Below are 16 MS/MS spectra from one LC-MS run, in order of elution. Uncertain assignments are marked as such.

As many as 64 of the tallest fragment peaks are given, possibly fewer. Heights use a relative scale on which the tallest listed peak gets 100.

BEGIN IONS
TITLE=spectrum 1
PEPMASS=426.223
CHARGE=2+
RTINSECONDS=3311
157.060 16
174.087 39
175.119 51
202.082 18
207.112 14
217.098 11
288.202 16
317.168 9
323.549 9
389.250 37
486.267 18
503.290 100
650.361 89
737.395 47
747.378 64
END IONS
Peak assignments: 503.290 = y4; 650.361 = y5; 737.395 = y6; 174.087 = a2; 389.250 = y3; 202.082 = b2; 486.267 = y4-NH3; 288.202 = y2; 317.168 = y5-NH3^2
Best candidate: NSFNTVR(me), about even, 55%
Precursor neutral mass: 850.431 Da

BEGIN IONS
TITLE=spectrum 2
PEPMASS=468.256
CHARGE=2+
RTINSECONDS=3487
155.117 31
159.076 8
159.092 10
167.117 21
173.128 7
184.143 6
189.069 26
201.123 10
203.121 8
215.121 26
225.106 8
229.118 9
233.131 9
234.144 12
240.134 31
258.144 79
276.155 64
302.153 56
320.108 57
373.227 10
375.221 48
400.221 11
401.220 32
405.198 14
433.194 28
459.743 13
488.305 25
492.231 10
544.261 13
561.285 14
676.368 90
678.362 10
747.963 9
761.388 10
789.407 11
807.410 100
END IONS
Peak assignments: none made
Best candidate: unknown
Precursor neutral mass: 934.497 Da

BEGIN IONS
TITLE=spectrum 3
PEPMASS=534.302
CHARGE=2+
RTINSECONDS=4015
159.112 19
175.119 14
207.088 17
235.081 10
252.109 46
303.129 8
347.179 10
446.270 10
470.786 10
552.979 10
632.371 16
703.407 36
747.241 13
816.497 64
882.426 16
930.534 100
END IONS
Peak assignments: 930.534 = y9; 816.497 = y8; 252.109 = b2; 703.407 = y7; 632.371 = y6; 446.270 = y4; 235.081 = b2-NH3; 347.179 = b3-H2O
Best candidate: HNIASVAVSR(me), less likely, 25%; else HNLASVAVSR(me), less likely, 25%; else HNLQISSIR, less likely, 10%
Precursor neutral mass: 1066.589 Da

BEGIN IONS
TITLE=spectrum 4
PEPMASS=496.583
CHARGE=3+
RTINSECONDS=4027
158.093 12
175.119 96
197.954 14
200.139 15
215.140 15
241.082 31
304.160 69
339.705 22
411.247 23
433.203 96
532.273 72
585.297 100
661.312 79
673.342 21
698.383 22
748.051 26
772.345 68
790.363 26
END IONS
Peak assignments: 585.297 = b5; 175.119 = y1; 661.312 = y5; 532.273 = y4; 772.345 = y6-H2O; 790.363 = y6; 698.383 = b6; 200.139 = b2; 158.093 = y1-NH3
Best candidate: KAQQELEEAE(me)E(me)R, more likely than not, 75%; else KAQQELEE(me)AE(me)ER, less likely, 5%
Precursor neutral mass: 1486.727 Da

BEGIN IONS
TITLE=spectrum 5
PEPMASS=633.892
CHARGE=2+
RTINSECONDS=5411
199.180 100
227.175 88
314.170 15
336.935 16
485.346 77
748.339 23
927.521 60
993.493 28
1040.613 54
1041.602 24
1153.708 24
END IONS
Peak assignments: 199.180 = a2; 227.175 = b2; 485.346 = y4; 927.521 = y9; 1040.613 = y10; 1153.708 = y11
Best candidate: ILLGNEAAPLKK, highly likely, 90%
Matched intensity: 79%
Precursor neutral mass: 1265.769 Da

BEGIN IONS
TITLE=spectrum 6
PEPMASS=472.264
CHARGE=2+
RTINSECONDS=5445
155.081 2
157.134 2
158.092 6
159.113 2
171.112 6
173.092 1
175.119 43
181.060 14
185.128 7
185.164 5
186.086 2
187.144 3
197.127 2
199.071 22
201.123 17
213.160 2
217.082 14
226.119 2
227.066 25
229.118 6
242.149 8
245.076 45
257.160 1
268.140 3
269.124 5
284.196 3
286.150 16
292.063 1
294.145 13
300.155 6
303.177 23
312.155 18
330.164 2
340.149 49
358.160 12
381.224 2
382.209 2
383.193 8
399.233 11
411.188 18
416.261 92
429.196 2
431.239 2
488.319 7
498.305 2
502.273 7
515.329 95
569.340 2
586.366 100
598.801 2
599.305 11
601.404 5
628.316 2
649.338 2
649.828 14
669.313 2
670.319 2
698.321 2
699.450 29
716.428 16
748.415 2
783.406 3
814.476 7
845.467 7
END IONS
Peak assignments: none made
Best candidate: no reliable match
Precursor neutral mass: 942.513 Da

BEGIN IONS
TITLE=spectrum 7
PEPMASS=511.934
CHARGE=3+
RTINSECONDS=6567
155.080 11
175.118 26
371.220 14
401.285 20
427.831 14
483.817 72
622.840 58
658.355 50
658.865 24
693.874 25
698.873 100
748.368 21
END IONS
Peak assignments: 622.840 = y10^2; 658.355 = y11^2; 175.118 = y1; 693.874 = y12^2; 401.285 = y3; 155.080 = b2-CH4SO
Best candidate: M(ox)AAC(cam)LRDGEIILR, more likely than not, 65%; else M(ox)AAC(cam)LRD(me)GDIILR, less likely, 10%; else M(ox)AAC(cam)LRDGD(me)IILR, less likely, 10%; else M(ox)AAC(cam)LR(me)DGDIILR, less likely, 5%
Precursor neutral mass: 1532.780 Da

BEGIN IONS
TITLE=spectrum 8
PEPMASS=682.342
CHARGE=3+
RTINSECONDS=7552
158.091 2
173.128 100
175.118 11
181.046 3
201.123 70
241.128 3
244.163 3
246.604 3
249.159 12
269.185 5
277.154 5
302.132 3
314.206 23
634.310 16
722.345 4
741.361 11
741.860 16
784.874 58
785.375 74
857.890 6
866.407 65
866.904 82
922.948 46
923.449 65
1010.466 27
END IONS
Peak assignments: 173.128 = a2; 866.904 = y15^2 isotope; 785.375 = y14^2 isotope; 201.123 = b2; 866.407 = y15^2; 923.449 = y16^2 isotope; 784.874 = y14^2; 922.948 = y16^2; 314.206 = b3; 741.860 = y13^2 isotope; 249.159 = int. LY-CO; 741.361 = y13^2; 175.118 = y1; 857.890 = y15-NH3^2; 277.154 = int. LY; 158.091 = y1-NH3
Best candidate: SLLYSDITRPGGNMYTTR, about even, 40%; else SLLYSDVTR(me)PGGNMYTTR, less likely, 10%
Precursor neutral mass: 2044.004 Da

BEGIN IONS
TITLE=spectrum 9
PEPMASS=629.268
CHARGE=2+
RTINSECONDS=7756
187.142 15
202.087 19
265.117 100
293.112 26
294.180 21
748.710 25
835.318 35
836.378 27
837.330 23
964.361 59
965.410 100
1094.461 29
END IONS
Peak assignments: 965.410 = y7; 265.117 = a2; 1094.461 = y8; 836.378 = y6; 293.112 = b2; 294.180 = y2
Best candidate: YEELYDEFK plus a sodium ion in place of a proton (+21.982 Da), site not determined, highly likely, 90%
Precursor neutral mass: 1256.521 Da

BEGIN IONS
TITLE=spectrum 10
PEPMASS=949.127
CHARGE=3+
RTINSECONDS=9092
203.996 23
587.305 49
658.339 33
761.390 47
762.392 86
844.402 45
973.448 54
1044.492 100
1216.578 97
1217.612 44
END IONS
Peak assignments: none made
Best candidate: unassigned
Precursor neutral mass: 2844.359 Da

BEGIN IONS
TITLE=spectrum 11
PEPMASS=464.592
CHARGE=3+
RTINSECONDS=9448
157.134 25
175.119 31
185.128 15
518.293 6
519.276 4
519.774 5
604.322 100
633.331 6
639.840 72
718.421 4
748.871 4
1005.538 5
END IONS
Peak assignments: none made
Best candidate: no reliable match
Precursor neutral mass: 1390.754 Da

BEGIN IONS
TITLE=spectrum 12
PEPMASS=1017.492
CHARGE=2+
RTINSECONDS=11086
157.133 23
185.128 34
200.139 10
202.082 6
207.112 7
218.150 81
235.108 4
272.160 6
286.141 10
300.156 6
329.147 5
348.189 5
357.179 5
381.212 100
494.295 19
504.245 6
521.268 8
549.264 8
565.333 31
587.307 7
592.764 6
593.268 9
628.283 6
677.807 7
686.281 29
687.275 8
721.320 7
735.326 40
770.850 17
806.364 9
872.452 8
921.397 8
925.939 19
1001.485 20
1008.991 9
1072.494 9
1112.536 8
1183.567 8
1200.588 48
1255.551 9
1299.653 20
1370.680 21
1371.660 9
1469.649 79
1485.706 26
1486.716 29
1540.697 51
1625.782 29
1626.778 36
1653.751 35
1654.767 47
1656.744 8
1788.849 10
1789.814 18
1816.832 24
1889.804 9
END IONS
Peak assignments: 381.212 = y3; 218.150 = y2; 1469.649 = b14; 1540.697 = b15; 1200.588 = y11; 1654.767 = b16 isotope; 735.326 = b7; 1626.778 = a16 isotope; 1653.751 = b16; 185.128 = b2; 565.333 = y5; 1486.716 = y14 isotope; 1625.782 = a16; 1485.706 = y14; 1816.832 = b17; 157.133 = a2; 1370.680 = y13; 1299.653 = y12; 1001.485 = y9; 494.295 = y4; 286.141 = int. DAV; 200.139 = y2-H2O; 1008.991 = precursor-NH3^2; 549.264 = b5; 872.452 = y8; 521.268 = a5; 1112.536 = y10-NH3; 1183.567 = y11-NH3; 207.112 = int. YA-CO; 300.156 = int. EAV; 202.082 = int. SN; 272.160 = b3; 329.147 = int. AQE; 348.189 = int. AIY; 235.108 = int. YA
Best candidate: LASNYDAVAQEAVDAIYAK and a sodium ion in place of a proton (+21.982 Da), position not fixed by the fragments, highly likely, 90%
Precursor neutral mass: 2032.969 Da

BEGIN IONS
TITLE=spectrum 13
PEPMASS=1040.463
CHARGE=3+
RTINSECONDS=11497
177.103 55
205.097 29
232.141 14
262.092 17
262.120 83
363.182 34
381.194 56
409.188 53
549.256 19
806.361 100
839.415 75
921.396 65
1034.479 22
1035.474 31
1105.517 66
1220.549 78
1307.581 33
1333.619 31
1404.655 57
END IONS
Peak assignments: 806.361 = y7; 262.120 = b3; 1105.517 = y10; 921.396 = y8; 381.194 = a4; 177.103 = a2; 409.188 = b4; 363.182 = y3; 1035.474 = y9 isotope; 205.097 = b2; 1034.479 = y9; 549.256 = y4; 232.141 = y2
Best candidate: GFGFVEMSSEN(deam)EEQKAIEALDGAEWMGR as its M+1 isotope, more likely than not, 70%; else GFGFVEMSSENEEQ(deam)KAIEALDGAEWMGR as its M+1 isotope, less likely, 20%
Precursor neutral mass: 3118.367 Da (M+1 peak)

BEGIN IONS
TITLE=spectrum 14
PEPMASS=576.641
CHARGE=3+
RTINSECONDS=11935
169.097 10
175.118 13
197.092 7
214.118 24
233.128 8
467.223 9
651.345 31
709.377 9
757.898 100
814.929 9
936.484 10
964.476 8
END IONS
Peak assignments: none made
Best candidate: no peptide assigned
Precursor neutral mass: 1726.901 Da

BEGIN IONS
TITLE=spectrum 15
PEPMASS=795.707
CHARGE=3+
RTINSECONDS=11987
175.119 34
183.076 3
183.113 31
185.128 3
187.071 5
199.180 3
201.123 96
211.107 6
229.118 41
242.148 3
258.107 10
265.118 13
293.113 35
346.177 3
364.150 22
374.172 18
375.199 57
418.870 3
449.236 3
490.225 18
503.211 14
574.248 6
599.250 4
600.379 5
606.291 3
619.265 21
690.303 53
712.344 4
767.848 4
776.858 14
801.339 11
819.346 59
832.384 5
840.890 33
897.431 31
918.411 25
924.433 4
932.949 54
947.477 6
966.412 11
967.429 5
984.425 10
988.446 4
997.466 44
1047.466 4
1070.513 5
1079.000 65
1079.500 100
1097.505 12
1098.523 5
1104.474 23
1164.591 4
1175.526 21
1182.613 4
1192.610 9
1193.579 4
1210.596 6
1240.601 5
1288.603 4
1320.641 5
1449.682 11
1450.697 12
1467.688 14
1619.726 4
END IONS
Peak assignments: 1079.500 = b9-H2O; 201.123 = a2; 1079.000 = y19^2; 819.346 = y7; 375.199 = y3; 932.949 = y17^2; 690.303 = y6; 997.466 = y18^2; 229.118 = b2; 293.113 = int. YE; 175.119 = y1; 840.890 = y15^2; 897.431 = y16^2; 918.411 = y8; 1104.474 = y10; 364.150 = int. YEA; 619.265 = y5; 1175.526 = y11; 490.225 = y4; 374.172 = b3-H2O; 1467.688 = b13; 503.211 = b4-H2O; 776.858 = y14^2; 265.118 = int. E(na)L; 1450.697 = b13-H2O isotope; 1097.505 = b9; 966.412 = b8-H2O; 801.339 = y7-H2O; 1449.682 = b13-H2O; 984.425 = b8; 258.107 = int. AGE; 211.107 = b2-H2O; 1210.596 = b10; 574.248 = b5-H2O; 1320.641 = b12-H2O; 187.071 = int. GE; 832.384 = y15-NH3^2; 1193.579 = b10-NH3; 1288.603 = y12; 924.433 = y17-NH3^2; 1047.466 = y9; 767.848 = y14-H2O^2; 449.236 = int. E(na)LLA; 185.128 = int. AL; 242.148 = int. LQ
Best candidate: EVYEALQELLAGEVEAEDAER with a sodium ion in place of a proton (+21.982 Da); the site is not settled, highly likely, 90%
Precursor neutral mass: 2384.099 Da

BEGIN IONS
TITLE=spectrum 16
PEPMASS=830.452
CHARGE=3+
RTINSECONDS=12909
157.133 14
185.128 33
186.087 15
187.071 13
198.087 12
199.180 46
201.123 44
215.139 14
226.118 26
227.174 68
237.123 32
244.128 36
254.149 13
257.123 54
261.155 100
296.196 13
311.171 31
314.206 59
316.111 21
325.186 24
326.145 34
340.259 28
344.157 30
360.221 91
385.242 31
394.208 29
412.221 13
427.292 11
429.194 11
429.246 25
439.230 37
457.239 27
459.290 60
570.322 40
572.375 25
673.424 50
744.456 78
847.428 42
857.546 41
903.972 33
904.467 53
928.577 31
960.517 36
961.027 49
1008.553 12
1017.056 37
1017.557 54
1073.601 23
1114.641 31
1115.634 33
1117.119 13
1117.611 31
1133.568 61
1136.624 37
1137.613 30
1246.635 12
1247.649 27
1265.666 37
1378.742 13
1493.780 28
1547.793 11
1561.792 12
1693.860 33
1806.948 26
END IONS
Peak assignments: 261.155 = y2; 360.221 = y3; 744.456 = y7; 227.174 = int. LL; 459.290 = y4; 314.206 = int. SLL; 257.123 = b3; 1017.557 = y19^2 isotope; 904.467 = y17^2 isotope; 673.424 = y6; 199.180 = int. LL-CO; 201.123 = int. SL; 847.428 = y16^2; 857.546 = y8; 570.322 = b6; 1017.056 = y19^2; 1265.666 = y12; 1136.624 = y11; 439.230 = b5-H2O; 244.128 = y2-NH3; 960.517 = y18^2; 326.145 = b4-H2O; 185.128 = int. IA; 1693.860 = y16; 903.972 = y17^2; 928.577 = y9; 1117.611 = y21^2 isotope; 385.242 = int. ATLV; 344.157 = b4; 1493.780 = y14; 340.259 = int. LLI; 457.239 = b5; 1247.649 = y12-H2O; 1806.948 = y17; 429.246 = a5; 572.375 = y5; 1073.601 = y20^2; 316.111 = int. AED; 186.087 = int. GQ; 157.133 = int. IA-CO; 215.139 = int. TL; 1117.119 = y21^2; 1378.742 = y13; 187.071 = int. EG; 296.196 = int. SLL-H2O; 1008.553 = y19-NH3^2; 427.292 = int. SLLI; 429.194 = int. IAED
Best candidate: AGQSLLIIAEDIEGEALATLVVNK, carrying a sodium ion in place of a proton (+21.982 Da) at an undetermined site, highly likely, 90%
Precursor neutral mass: 2488.334 Da

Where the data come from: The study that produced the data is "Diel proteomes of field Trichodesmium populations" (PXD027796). The peptides result from digestion with trypsin. The spectra were recorded on Q Exactive HF.